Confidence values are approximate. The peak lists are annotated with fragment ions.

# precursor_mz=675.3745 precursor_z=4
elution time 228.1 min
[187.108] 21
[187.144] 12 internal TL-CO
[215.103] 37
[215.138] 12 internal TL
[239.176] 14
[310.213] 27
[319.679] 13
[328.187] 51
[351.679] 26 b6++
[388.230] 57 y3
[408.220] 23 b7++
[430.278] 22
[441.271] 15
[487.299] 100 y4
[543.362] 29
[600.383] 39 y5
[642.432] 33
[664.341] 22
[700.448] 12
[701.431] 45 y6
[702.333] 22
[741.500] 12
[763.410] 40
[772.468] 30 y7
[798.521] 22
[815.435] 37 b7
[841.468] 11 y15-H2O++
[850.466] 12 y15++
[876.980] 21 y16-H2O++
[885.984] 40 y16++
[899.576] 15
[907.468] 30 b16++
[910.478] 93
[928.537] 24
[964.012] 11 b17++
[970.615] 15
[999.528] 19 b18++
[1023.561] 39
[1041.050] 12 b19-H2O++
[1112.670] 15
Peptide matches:
- TGK[+58.0055]PLM[+15.9949]IIAEDIEKEALATLVVNR: 35%
Observed mass: 2697.469 Da

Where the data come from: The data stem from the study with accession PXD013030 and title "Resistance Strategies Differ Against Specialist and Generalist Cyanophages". The sample: organism: Synechococcus; treatment: cyanophage infection. Digested with trypsin. Fragmentation was carried out by HCD, with Q Exactive as the instrument.